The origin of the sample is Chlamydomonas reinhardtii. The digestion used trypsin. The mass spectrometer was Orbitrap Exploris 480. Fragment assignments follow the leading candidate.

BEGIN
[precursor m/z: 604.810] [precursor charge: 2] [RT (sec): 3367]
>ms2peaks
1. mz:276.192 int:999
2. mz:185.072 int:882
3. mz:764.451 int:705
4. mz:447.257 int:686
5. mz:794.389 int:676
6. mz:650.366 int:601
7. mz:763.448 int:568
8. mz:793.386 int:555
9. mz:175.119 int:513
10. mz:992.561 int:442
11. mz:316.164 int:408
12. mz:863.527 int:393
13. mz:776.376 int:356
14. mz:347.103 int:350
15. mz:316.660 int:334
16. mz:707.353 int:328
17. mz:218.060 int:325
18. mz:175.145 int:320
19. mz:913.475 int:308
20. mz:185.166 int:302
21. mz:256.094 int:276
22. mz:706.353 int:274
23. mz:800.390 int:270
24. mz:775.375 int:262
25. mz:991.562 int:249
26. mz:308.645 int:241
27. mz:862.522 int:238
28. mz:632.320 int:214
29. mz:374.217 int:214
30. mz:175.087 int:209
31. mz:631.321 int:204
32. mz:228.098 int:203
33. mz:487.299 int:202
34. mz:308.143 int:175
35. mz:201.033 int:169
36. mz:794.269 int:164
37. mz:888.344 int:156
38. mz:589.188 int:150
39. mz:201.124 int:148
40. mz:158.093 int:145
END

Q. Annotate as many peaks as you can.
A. {"175.119": "y1 +R", "374.217": "y3 +AQ", "487.299": "y4 +I", "650.366": "y5 +Y", "763.448": "y6 +L", "862.522": "y7 +V", "991.562": "y8 +E", "218.060": "b2 +GC[+57.0215]", "347.103": "b3 +E", "158.093": "y1-NH3"}

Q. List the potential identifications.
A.
* GC[+57.0215]EVLYIAQR (very high)